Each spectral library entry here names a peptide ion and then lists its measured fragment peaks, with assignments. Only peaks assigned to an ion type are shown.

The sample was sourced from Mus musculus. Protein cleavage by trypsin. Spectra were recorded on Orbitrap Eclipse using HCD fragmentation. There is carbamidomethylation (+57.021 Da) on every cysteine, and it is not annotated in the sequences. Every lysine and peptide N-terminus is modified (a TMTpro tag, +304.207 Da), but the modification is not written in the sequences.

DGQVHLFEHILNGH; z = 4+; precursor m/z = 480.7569
110.072 <1000> [immonium H]
156.077 <390> [y1]
195.088 <53> [y2-H2O]
213.099 <222> [y2]
223.156 <100> [int(HL-CO)]
251.151 <105> [int(HL)]
310.115 <80> [y3-NH3]
327.142 <169> [y3]
345.688 <61> [y6(2+)]
414.178 <80> [int(FEH)]
420.242 <133> [b1]
421.229 <525> [b5(2+)]
423.199 <94> [y4-NH3]
440.226 <253> [y4]
456.573 <61> [b9(3+)]
477.264 <130> [b2]
477.771 <283> [b6(2+)]
527.262 <139> [int(HLFE)]
551.305 <176> [b7(2+)]
553.310 <113> [y5]
577.327 <109> [a3]
605.322 <463> [b3]
615.827 <445> [b8(2+)]
676.396 <79> [a4]
684.356 <105> [b9(2+)]
704.391 <419> [b4]
841.450 <73> [b5]
966.480 <51> [y8]
Probability: 0.99

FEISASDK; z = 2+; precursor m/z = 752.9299
305.215 <345> [cleaved tag]
424.289 <293> [a1]
451.321 <667> [y1]
452.284 <476> [b1]
553.332 <140> [a2]
566.348 <187> [y2]
581.327 <1000> [b2]
653.380 <383> [y3]
666.416 <169> [a3]
694.411 <561> [b3]
724.417 <302> [y4]
743.926 <91> [precursor-H2O(2+)]
763.433 <105> [b4-H2O]
781.443 <418> [b4]
811.450 <617> [y5]
824.486 <62> [a5]
834.469 <94> [b5-H2O]
852.480 <281> [b5]
924.533 <275> [y6]
939.512 <182> [b6]
1053.577 <235> [y7]
1054.539 <504> [b7]
Probability: 0.99

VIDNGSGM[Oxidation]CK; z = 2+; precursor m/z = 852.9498
305.215 <296> [cleaved tag]
376.288 <266> [a1]
404.283 <657> [b1]
451.320 <201> [y1]
517.367 <213> [b2]
611.351 <214> [y2]
632.394 <371> [b3]
746.437 <161> [b4]
751.409 <164> [y4-CH4SO]
803.458 <86> [b5]
820.950 <1000> [precursor-CH4SO(2+)]
890.491 <127> [b6]
895.462 <121> [y6-CH4SO]
947.514 <77> [b7]
1009.505 <238> [y7-CH4SO]
1073.503 <97> [y7]
1124.533 <225> [y8-CH4SO]
1237.616 <251> [y9-CH4SO]
Probability: 0.99

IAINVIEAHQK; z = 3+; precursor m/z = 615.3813
110.072 <314> [immonium H]
305.215 <171> [cleaved tag]
358.723 <360> [y3(2+)]
418.299 <312> [b1]
451.321 <674> [y1]
489.336 <448> [b2]
562.352 <225> [y2-NH3]
579.379 <660> [y2]
602.420 <433> [b3]
716.462 <1000> [b4]
787.475 <241> [y4]
787.536 <101> [a5]
815.532 <806> [b5]
916.518 <289> [y5]
928.615 <185> [b6]
1029.602 <139> [y6]
1057.658 <305> [b7]
1128.691 <211> [b8]
1242.715 <107> [y8]
Probability: 0.99